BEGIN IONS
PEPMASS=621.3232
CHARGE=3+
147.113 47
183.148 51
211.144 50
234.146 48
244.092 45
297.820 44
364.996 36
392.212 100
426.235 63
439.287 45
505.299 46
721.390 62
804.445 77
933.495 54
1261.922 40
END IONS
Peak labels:
  147.113 y1 +K
  234.146 y2 +S
  392.212 y4 +SA
  505.299 y5 +L
  804.445 y8 +GEI
  933.495 y9 +E
  244.092 b2 +EN
  183.148 internal PL-CO
  211.144 internal PL
  426.235 internal PLSQ
Candidate sequences:
1) ENPLSQFLEGEILSASK (0.90)
Monoisotopic mass: 1860.9469 Da | Mass error: +0.5 ppm | Intensity explained: 72% | Source protein: Cyclic GMP-AMP synthase (CGAS, Q8N884) | Protein's organism: Homo sapiens | Residues the ladder does not order: E1-N2, P3-L8, G10-I12, S14-A15

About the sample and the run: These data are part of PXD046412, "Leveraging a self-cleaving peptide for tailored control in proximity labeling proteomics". The sample derives from Homo sapiens. Cleaved with trypsin. Instrument | Q Exactive HF. The peak lists were processed by MaxQuant, which moves fragments of known charge to their 1+ m/z.